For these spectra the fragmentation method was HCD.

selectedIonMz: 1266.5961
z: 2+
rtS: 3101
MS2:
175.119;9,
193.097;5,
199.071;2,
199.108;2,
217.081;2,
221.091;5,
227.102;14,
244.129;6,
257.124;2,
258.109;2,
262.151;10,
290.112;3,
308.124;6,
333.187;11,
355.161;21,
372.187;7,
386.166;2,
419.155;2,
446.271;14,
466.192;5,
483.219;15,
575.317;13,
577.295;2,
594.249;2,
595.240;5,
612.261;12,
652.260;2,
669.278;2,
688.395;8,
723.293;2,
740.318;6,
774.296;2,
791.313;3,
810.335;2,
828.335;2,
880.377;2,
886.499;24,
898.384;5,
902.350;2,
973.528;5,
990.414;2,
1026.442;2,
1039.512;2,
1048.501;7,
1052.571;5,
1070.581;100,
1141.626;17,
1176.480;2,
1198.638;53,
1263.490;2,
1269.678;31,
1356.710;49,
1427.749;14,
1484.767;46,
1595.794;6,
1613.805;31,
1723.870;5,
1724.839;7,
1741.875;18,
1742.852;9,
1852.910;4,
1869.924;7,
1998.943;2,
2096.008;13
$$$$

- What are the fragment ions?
  * 175.119 = y1
* 193.097 = a2
* 199.071 = int(SE-H2O)
* 199.108 = int(PT)
* 217.081 = int(SE)
* 221.091 = b2
* 227.102 = int(EP)
* 257.124 = int(QQ)
* 258.109 = int(EQ)
* 262.151 = y2
* 290.112 = b3-H2O
* 308.124 = b3
* 333.187 = y3
* 355.161 = int(PEQ)
* 386.166 = int(EQQ)
* 419.155 = b4-H2O
* 446.271 = y4
* 483.219 = int(PEQQ)
* 575.317 = y5
* 612.261 = int(PEQQE)
* 669.278 = int(PEQQEG)
* 688.395 = y6
* 774.296 = b7-NH3
* 791.313 = b7
* 886.499 = y8
* 902.350 = b8-NH3
* 973.528 = y9
* 1039.512 = y21-H2O 2+
* 1048.501 = y21 2+
* 1052.571 = y10-H2O
* 1070.581 = y10
* 1141.626 = y11
* 1176.480 = b11
* 1198.638 = y12
* 1269.678 = y13
* 1356.710 = y14
* 1427.749 = y15
* 1484.767 = y16
* 1595.794 = y17-H2O
* 1613.805 = y17
* 1723.870 = y18-H2O
* 1724.839 = y18-NH3
* 1741.875 = y18
* 1852.910 = y19-NH3
* 1869.924 = y19
* 1998.943 = y20
* 2096.008 = y21

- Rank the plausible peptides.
  GYSEPEQQEGASAGAPSPTLELASR
Posterior probability: 99%

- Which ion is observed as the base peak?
  The ion y10 gives the peak at m/z 1070.581; it corresponds to the last 10 residues (PSPTLELASR), charge 1+.